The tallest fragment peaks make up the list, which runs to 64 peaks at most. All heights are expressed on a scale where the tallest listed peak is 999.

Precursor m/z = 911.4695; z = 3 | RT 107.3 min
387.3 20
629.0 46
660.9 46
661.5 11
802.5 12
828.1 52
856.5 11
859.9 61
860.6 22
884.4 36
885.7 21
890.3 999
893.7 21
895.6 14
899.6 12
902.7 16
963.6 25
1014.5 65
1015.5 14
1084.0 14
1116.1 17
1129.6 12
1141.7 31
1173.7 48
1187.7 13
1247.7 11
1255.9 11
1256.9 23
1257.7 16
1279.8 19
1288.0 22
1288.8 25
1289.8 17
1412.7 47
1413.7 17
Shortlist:
#1 (tmt)-EGMLM(ox)GVK(tmt)PGEDASGPAEDLVR (0.55)
#2 (tmt)-EGM(ox)LMGVK(tmt)PGEDASGPAEDLVR (0.45)
Protein: Rab11 family-interacting protein 1 (RAB11FIP1, Q6WKZ4)
Observed mass: 2731.387 Da
Ions assigned (first sequence): y10 = 1014.5, b12²⁺ = 859.9, b19²⁺ = 1173.7, y14 = 1412.7, b8²⁺ = 660.9, y14 13C = 1413.7, y10 13C = 1015.5, y11 = 1129.6

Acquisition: Species of origin: Homo sapiens. Digestion of the proteins employed trypsin. Instrument: Orbitrap Fusion Lumos, CID. Fragment m/z values are accurate only to about 0.5.